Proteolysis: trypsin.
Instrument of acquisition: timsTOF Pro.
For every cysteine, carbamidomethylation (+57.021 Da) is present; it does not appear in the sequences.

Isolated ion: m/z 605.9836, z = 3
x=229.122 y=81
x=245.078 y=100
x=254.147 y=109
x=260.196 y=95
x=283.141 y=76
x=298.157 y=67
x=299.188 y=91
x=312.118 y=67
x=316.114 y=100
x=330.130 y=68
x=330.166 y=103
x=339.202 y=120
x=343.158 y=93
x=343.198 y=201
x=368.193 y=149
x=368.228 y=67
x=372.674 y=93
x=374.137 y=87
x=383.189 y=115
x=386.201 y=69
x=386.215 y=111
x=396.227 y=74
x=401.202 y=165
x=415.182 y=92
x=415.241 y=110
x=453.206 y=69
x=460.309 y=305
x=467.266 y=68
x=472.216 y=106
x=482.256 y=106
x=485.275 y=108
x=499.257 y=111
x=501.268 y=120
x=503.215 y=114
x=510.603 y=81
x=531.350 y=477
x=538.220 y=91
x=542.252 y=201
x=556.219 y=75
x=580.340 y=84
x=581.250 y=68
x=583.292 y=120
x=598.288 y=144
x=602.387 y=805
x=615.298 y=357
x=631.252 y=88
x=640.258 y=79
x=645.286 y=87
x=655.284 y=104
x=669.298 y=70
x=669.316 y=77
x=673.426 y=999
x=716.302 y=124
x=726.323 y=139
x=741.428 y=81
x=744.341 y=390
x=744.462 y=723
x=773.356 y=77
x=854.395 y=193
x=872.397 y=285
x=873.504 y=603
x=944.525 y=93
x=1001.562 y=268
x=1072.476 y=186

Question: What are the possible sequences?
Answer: ATLDVDEAGAEAAAATVIK (0.99)

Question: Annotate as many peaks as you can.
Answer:
* 260.196 = y(2)
* 460.309 = y(4)
* 531.350 = y(5)
* 602.387 = y(6)
* 673.426 = y(7)
* 744.462 = y(8)
* 873.504 = y(9)
* 1001.562 = y(11)
* 401.202 = b(4)
* 615.298 = b(6)
* 744.341 = b(7)
* 872.397 = b(9)
* 1072.476 = b(11)
* 383.189 = b(4)-H2O
* 482.256 = b(5)-H2O
* 726.323 = b(7)-H2O
* 854.395 = b(9)-H2O
* 245.078 = internal DE
* 316.114 = internal DEA
* 330.130 = internal DVD
* 330.166 = internal TLD
* 343.158 = internal AEAA
* 343.198 = internal AATV
* 415.182 = internal VDEA